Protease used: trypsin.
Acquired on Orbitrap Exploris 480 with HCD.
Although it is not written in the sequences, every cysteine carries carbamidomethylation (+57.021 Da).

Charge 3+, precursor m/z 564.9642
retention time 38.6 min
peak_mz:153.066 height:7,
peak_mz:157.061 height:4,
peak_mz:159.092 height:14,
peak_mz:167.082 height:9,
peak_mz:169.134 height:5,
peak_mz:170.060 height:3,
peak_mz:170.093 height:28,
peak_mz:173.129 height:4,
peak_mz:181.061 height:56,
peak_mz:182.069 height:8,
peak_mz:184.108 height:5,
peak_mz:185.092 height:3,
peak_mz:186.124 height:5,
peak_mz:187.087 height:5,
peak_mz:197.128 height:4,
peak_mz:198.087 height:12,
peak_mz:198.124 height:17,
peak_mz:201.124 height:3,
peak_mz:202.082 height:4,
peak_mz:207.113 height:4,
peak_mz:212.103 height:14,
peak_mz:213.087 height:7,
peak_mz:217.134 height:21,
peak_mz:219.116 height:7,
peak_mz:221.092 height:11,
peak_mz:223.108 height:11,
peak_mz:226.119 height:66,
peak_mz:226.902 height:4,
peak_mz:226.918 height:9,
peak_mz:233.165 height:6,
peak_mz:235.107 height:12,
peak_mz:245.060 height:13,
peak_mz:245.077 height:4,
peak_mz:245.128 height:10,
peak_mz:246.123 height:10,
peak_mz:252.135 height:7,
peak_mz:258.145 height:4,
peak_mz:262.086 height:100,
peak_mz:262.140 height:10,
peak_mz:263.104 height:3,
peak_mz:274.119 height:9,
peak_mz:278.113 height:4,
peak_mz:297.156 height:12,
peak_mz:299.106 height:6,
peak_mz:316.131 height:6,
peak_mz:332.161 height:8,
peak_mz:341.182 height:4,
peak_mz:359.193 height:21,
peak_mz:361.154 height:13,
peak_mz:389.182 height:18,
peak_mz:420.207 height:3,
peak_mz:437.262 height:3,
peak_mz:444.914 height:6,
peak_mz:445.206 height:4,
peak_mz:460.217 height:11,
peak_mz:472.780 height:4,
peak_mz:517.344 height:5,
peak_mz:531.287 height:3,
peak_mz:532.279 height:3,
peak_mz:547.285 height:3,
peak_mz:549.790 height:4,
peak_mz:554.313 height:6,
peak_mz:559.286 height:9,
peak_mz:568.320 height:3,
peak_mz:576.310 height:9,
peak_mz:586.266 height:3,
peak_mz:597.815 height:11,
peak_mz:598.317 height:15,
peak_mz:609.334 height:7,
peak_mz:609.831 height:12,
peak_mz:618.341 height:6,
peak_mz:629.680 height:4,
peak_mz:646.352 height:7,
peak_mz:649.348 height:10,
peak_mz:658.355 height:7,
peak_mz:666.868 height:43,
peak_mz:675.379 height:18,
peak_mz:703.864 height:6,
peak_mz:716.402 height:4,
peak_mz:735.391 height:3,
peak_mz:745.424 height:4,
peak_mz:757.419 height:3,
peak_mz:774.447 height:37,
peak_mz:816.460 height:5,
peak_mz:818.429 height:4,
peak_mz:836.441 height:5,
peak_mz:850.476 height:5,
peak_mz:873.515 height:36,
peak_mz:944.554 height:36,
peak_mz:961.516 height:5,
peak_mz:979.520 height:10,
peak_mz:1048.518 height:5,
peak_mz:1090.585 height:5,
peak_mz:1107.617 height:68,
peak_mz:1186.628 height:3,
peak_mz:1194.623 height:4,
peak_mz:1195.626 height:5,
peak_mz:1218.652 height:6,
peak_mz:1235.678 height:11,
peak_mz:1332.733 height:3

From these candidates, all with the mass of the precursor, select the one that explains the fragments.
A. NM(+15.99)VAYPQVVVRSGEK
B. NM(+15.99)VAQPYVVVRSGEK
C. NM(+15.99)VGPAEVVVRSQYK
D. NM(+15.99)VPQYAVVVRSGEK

The answer is D, NM(+15.99)VPQYAVVVRSGEK.

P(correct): 99%
Ion assignments: 262.086 [b2]; 1107.617 [y10]; 226.119 [internal PQ]; 666.868 [y12^2]; 774.447 [y7]; 873.515 [y8]; 944.554 [y9]; 675.379 [y6]; 389.182 [internal PQY]; 198.124 [internal PQ-28]; 245.060 [b2-17]; 361.154 [b3]; 198.087 [b2-64]; 609.831 [y11-17^2]; 235.107 [internal YA]; 297.156 [b3-64]; 1235.678 [y11]; 460.217 [internal PQYA]; 559.286 [parent-17^3]; 576.310 [y5]; 658.355 [y6-17]; 609.334 [y11-18^2]; 554.313 [y10^2]; 1218.652 [y11-17]; 444.914 [y12^3]; 618.341 [y11^2]; 1090.585 [y10-17]; 169.134 [internal VP-28]; 716.402 [y13^2]; 258.145 [y2-18]; 197.128 [internal VP]; 472.780 [y9^2]; 207.113 [internal YA-28]; 586.266 [b5]; 437.262 [y8^2]; 757.419 [y7-17]; 420.207 [y4]; 1332.733 [y12]